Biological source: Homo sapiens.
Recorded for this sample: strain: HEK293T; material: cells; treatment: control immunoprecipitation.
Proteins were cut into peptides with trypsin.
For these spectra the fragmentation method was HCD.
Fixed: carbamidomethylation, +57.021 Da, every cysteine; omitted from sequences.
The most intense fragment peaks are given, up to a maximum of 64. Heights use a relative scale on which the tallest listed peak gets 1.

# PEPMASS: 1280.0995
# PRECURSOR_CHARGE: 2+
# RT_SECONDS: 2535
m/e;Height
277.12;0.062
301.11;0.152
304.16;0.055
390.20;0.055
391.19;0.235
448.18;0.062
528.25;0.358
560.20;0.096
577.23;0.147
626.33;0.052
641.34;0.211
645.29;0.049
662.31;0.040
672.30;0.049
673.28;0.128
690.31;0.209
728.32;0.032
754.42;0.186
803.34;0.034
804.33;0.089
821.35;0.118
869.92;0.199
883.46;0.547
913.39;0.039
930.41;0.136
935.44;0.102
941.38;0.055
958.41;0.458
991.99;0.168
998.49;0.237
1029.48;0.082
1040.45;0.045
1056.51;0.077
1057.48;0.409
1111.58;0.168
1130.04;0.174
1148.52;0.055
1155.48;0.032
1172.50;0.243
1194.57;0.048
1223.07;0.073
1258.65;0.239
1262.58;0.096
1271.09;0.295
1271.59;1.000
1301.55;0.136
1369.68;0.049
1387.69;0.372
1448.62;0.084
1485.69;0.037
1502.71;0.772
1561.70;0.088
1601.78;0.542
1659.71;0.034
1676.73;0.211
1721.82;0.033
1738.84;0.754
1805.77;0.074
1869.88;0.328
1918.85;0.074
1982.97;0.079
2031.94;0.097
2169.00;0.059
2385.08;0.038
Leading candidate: NGEFELMHVDEFIDELLHSER - confident
Chemical formula: C112H167N29O38S; Calculated monoisotopic mass: 2558.1748 Da; Precursor mass error: +3.8 ppm; From protein: Pre-mRNA-splicing factor 38A (PRPF38A, Q8NAV1); Taxon: Homo sapiens; Neutral mass: 2558.184 Da
Explained peaks:
1271.59: parent-NH3++
1502.71: y12
1738.84: y14
883.46: y7
1601.78: y13
958.41: b8
1057.48: b9
1387.69: y11
528.25: y4
1869.88: y15
1271.09: parent-H2O++
1172.50: b10
1258.65: y10
998.49: y8
391.19: y3
1676.73: b14
641.34: y5
690.31: b6
869.92: y14++
754.42: y6
1130.04: y18++
991.99: y16++
1111.58: y9
301.11: b3
577.23: b5
1301.55: b11
930.41: a8
673.28: b6-NH3
821.35: b7
935.44: y15++
2031.94: b17
560.20: b5-NH3
804.33: b7-NH3
1561.70: b13
1448.62: b12
1029.48: a9
1982.97: y16
1056.51: y17++
1805.77: b15
1918.85: b16
1223.07: y20++
448.18: b4
277.12: internal EF
2169.00: b18
304.16: y2
390.20: internal FEL
941.38: b8-NH3
1369.68: y11-H2O
672.30: b6-H2O
1194.57: y19++
1040.45: b9-NH3
662.31: a6
2385.08: b20
1485.69: y12-NH3
803.34: b7-H2O
1659.71: b14-NH3
1721.82: y14-NH3
1155.48: b10-NH3